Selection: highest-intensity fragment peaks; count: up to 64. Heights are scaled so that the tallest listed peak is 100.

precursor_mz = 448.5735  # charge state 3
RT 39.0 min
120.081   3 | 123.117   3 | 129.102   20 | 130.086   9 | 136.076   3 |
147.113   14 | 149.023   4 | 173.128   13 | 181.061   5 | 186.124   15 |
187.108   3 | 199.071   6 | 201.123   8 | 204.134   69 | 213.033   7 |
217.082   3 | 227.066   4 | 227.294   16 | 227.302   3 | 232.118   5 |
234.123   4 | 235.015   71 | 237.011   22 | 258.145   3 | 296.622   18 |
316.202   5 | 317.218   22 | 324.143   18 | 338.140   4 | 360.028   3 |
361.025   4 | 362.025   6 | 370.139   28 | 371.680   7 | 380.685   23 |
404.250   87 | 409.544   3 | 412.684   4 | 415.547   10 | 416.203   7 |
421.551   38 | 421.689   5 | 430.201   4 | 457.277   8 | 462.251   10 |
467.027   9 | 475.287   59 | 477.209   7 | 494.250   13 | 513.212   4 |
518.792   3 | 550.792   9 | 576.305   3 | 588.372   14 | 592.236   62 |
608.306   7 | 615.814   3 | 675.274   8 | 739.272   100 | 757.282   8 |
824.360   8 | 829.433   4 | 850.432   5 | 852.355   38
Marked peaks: no assignments
Interpretation: unknown
Observed mass: 1342.699 Da

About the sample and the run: The sample was taken from Homo sapiens. The digesting enzyme was trypsin. Tandem mass spectra were obtained on Orbitrap Exploris 480 by means of HCD fragmentation.